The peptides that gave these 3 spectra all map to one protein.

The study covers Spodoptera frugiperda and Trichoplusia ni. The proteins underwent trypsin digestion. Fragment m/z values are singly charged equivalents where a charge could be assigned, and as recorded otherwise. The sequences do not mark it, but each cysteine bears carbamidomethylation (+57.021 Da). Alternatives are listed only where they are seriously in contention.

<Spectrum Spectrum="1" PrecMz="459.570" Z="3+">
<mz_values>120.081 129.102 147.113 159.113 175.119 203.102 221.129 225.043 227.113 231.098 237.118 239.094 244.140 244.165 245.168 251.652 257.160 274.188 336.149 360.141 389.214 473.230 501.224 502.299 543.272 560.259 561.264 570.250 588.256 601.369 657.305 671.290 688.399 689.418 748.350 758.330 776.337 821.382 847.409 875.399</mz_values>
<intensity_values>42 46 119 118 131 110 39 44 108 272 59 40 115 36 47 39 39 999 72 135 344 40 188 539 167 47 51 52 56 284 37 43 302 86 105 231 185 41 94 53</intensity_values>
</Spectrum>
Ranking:
  SRPCSTSVLDVR (99%)
Explained peaks: [(175.119, "y1"), (227.113, "b2-NH3"), (244.140, "b2"), (251.652, "y4^2"), (257.160, "y2-NH3"), (274.188, "y2"), (336.149, "b6-H2O^2"), (389.214, "y3"), (473.230, "a4"), (501.224, "b4"), (502.299, "y4"), (560.259, "a5"), (570.250, "b5-H2O"), (588.256, "b5"), (601.369, "y5"), (671.290, "b6-H2O"), (688.399, "y6"), (758.330, "b7-H2O"), (776.337, "b7"), (847.409, "a8"), (875.399, "b8")]

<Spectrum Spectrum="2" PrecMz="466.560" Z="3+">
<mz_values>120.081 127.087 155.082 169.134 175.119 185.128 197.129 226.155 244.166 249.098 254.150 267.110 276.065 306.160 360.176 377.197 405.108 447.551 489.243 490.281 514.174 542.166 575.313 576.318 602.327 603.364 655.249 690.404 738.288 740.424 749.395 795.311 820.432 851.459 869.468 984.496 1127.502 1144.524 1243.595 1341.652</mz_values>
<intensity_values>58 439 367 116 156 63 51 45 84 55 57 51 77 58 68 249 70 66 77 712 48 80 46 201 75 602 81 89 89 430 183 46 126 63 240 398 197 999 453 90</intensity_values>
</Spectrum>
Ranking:
  GPVCDEHLLAMR (99%)
Explained peaks: [(127.087, "a2"), (155.082, "b2"), (169.134, "int. PV-CO"), (175.119, "y1"), (185.128, "int. LA"), (197.129, "int. PV"), (226.155, "a3"), (249.098, "int. EH-H2O"), (254.150, "b3"), (267.110, "int. EH"), (276.065, "int. CD"), (306.160, "y2"), (377.197, "y3"), (405.108, "int. CDE"), (447.551, "y11^3"), (490.281, "y4"), (542.166, "int. CDEH"), (603.364, "y5"), (738.288, "int. PVCDEH"), (740.424, "y6"), (795.311, "b7"), (851.459, "y7-H2O"), (869.468, "y7"), (984.496, "y8"), (1127.502, "y9-NH3"), (1144.524, "y9"), (1243.595, "y10")]

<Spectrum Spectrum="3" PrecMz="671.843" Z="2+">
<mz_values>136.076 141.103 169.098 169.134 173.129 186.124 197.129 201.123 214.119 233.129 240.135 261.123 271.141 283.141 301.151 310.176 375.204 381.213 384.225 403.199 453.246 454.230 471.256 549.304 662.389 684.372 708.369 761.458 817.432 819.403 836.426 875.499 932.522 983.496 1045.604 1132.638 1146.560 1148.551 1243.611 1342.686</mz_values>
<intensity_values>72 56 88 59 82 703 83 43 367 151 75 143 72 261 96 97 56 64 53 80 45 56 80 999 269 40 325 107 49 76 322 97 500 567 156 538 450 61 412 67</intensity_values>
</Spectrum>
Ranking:
  VPYFQGLEYAR (99%)
Explained peaks: [(136.076, "immonium Y"), (169.134, "a2"), (197.129, "b2"), (708.369, "y6"), (819.403, "y7-NH3"), (836.426, "y7"), (983.496, "y8"), (1146.560, "y9"), (1243.611, "y10"), (1342.686, "p")]

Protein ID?
Acylamino-acid-releasing enzyme (LOC113492196, A0A7E5VAP2, Trichoplusia ni).

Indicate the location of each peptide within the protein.
SRPCSTSVLDVR (388-399), GPVCDEHLLAMR (622-633), VPYFQGLEYAR (659-669).

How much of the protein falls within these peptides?
5%, that is 35 of 712 residues.